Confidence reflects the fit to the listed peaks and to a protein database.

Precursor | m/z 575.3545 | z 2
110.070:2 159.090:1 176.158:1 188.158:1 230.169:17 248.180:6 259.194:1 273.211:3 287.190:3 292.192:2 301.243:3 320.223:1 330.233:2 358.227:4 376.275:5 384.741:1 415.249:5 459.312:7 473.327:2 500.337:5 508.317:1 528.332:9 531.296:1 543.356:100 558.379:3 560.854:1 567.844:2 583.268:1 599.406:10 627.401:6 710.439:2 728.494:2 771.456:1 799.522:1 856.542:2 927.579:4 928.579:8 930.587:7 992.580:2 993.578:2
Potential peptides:
1. (tmt)-GAGLVM(ox)K(tmt) (probable, 90%)
Mods: a TMT 6/10/11-plex tag on the N-terminus, oxidation on M6 and a TMT 6/10/11-plex tag on K7 | Molecular formula: C45[13C]8H94N10[15N]2O13S | Bond coverage: 6 of 6 | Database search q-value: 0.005 | Source protein: DnaJ heat shock protein family (Hsp40) member C13 (Dnajc13, D4AFX7) | Protein positions: 580-586 | Precursor neutral mass: 1148.694 Da | Order not fixed by the main ion series: none
Identified fragments:
543.356: precursor-CH4SO^2+
230.169: intact tag
599.406: a5
528.332: b4
459.312: y2-CH4SO
627.401: b5
415.249: b3
500.337: a4
376.275: y1
358.227: b2
287.190: b1
558.379: y3-CH4SO
330.233: a2
710.439: b6-CH4SO
799.522: y6-CH4SO
259.194: a1

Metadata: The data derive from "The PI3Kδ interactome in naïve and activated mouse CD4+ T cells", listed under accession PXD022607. The specimen is from Mus musculus. The sample: material: CD4+ T cell blasts; extract: streptavidin affinity purification; mixed: p110δ-AviTag vs control pull-down, unstimulated vs TCR-stimulated. Protease for the digest: trypsin. The instrument was Q Exactive Plus, and the fragmentation method was HCD.